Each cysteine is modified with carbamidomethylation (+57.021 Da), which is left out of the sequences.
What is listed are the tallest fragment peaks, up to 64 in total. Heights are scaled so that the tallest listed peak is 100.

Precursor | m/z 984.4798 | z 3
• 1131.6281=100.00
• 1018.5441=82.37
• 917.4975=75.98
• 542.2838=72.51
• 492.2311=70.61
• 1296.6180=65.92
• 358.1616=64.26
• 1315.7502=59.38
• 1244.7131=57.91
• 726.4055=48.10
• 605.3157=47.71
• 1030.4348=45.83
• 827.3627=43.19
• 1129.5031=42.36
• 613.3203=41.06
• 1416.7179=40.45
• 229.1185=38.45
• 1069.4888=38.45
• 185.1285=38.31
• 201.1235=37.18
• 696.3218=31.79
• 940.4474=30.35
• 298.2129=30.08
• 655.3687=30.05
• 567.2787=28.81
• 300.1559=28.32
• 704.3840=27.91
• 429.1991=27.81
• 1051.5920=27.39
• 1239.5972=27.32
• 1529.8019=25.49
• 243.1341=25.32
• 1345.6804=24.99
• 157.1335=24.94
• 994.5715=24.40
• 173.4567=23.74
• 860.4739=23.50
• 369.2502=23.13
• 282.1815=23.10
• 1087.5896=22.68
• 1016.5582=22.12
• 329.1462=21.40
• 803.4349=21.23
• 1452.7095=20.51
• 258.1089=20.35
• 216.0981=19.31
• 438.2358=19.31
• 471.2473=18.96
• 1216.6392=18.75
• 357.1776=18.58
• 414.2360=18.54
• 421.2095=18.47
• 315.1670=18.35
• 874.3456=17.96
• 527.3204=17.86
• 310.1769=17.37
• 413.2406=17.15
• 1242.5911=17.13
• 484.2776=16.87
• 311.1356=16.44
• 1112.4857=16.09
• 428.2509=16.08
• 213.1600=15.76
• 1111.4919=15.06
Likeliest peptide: IDETNADDVGVLVSAGVGGIEIMEEQYK
Certainty: firm, 99%
Mods: none
Precursor mass error: +2.0 ppm
Matched intensity: 37%
Backbone bonds with an ion: 16 of 27
Source protein: 3-oxoacyl-[acyl-carrier-protein] synthase 2 (fabF, D5RC74)
Organism: Fusobacterium nucleatum
Residues whose order the peaks leave open: I1-D2, T4-D8, V9-G10, V13-A15, G16-V17, G19-I20, Y27-K28
Explained peaks: 201.1235 [a2] | 216.0981 [int SAG] | 229.1185 [b2] | 300.1559 [int GIE] | 310.1769 [y2] | 315.1670 [int VSAG] | 357.1776 [int GGIE] | 358.1616 [b3] | 369.2502 [int VGVL] | 413.2406 [int GIEI] | 421.2095 [y3-NH3] | 438.2358 [y3] | 567.2787 [y4] | 696.3218 [y5] | 827.3627 [y6] | 874.3456 [b8] | 940.4474 [y7] | 1030.4348 [b10] | 1069.4888 [y8] | 1111.4919 [b11-H2O] | 1112.4857 [b11-NH3] | 1129.5031 [b11] | 1239.5972 [y10] | 1242.5911 [b12] | 1296.6180 [y11] | 1452.7095 [y13]

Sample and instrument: Biological source: Fusobacterium nucleatum subsp. nucleatum ATCC 23726. Conditions of this sample: strain: ATCC 23726; material: cells; genome: NZ_CP028109.1. The digesting enzyme was trypsin. Peptides were fragmented with HCD and the spectra were recorded on Orbitrap Fusion.